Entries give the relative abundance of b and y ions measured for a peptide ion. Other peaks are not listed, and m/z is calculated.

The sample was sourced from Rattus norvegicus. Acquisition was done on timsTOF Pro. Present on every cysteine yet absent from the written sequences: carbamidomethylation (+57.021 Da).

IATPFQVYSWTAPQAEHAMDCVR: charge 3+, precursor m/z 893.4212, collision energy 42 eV
286.176; 605 b3+
434.218; 312 y3+
530.297; 439 b5+
549.245; 376 y4+
657.290; 554 y11++
658.356; 395 b6+
692.808; 542 y12++
743.332; 465 y13++
757.424; 159 b7+
836.372; 452 y14++
879.888; 663 y15++
888.381; 452 y7+
920.488; 503 b8+
961.420; 1000 y16++
1007.520; 96 b9+
1010.954; 350 y17++
1074.983; 408 y18++
1148.517; 287 y19++
1197.044; 299 y20++
1247.568; 420 y21++
1313.573; 146 y11+

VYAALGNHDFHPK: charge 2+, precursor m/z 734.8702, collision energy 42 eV
263.139; 1000 b2+
334.176; 393 b3+
381.224; 407 y3+
405.213; 283 b4+
518.297; 814 b5+
528.293; 365 y4+
780.379; 138 y6+
894.422; 310 y7+
941.448; 497 b9+
951.443; 621 y8+
1064.527; 269 y9+
1088.516; 193 b10+
1135.564; 255 y10+
1206.601; 193 y11+
1225.575; 427 b11+

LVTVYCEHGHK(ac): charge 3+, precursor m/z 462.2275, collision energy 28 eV
326.182; 408 y2+
383.204; 601 y3+
405.172; 394 y6++
486.703; 1000 y7++
520.263; 479 y4+
536.237; 380 y8++
586.761; 657 y9++
636.296; 319 y10++
649.305; 347 y5+
809.336; 681 y6+
972.399; 498 y7+
1071.468; 131 y8+
1172.515; 230 y9+

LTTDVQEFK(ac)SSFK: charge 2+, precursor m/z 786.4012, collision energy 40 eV
215.139; 233 b2+
294.181; 161 y2+
381.213; 358 y3+
431.214; 629 b4+
468.245; 492 y4+
530.282; 355 b5+
638.351; 657 y5+
658.341; 445 b6+
785.419; 796 y6+
787.383; 75 b7+
914.462; 567 y7+
934.452; 118 b8+
1042.520; 1000 y8+
1104.557; 107 b9+
1141.589; 111 y9+
1191.589; 51 b10+
1256.616; 118 y10+
1278.621; 49 b11+
1357.663; 171 y11+
1458.711; 99 y12+